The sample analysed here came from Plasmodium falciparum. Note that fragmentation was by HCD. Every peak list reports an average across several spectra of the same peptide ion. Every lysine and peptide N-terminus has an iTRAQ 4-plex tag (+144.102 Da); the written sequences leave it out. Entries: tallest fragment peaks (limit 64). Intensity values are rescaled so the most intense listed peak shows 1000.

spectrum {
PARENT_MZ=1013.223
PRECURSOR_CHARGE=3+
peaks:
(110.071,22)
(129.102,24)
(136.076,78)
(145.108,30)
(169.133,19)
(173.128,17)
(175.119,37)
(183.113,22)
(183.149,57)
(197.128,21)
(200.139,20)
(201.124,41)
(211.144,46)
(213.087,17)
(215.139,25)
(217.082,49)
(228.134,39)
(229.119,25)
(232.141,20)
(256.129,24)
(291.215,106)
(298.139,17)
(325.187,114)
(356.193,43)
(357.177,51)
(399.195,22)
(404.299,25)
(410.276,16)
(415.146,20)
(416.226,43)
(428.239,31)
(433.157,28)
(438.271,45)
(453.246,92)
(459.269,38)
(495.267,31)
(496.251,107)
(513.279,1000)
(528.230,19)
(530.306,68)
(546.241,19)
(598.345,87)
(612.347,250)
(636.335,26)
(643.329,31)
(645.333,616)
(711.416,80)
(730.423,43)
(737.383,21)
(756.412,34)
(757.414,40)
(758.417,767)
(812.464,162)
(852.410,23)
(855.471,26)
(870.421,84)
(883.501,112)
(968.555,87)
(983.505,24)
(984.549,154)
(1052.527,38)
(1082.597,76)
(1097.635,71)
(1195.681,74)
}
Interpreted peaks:
| m/z | ion |
|---|---|
| 513.28 | y5 |
| 758.42 | b7 |
| 645.33 | b6 |
| 612.35 | y6 |
| 812.46 | y8 |
| 984.55 | y10 |
| 325.19 | PIN internal |
| 883.50 | y9 |
| 496.25 | y5-17 |
| 968.56 | b9 |
| 711.42 | y7 |
| 1082.60 | b10 |
| 1195.68 | b11 |
| 1097.64 | y11 |
| 530.31 | b5 |
| 183.15 | IP-28 internal |
| 217.08 | SE internal |
| 211.14 | IP internal |
| 438.27 | IPIN internal |
| 416.23 | y4 |
| 730.42 | a7 |
| 201.12 | IS internal |
| 228.13 | IN internal |
| 459.27 | b4 |
| 175.12 | y1 |
| 495.27 | y5-18 |
| 145.11 | tag ion |
| 433.16 | SETD internal |
| 855.47 | b8 |
| 215.14 | LT internal |
| 229.12 | DI internal |
| 399.20 | y4-17 |
| 183.11 | IS-18 internal |
| 197.13 | VP internal |
| 200.14 | IN-28 internal |
| 232.14 | y2 |
| 169.13 | VP-28 internal |
| 173.13 | IS-28 internal |
Call: VGSAADIPINISETDLSLLTATVVPPSGR
Estimated probability: 0.99
Chemical formula: C130[13C]3H225N34[15N]O45
Matched intensity: 82%
Order not shown by the fragments: V1-A4, S12-L18, P26-S27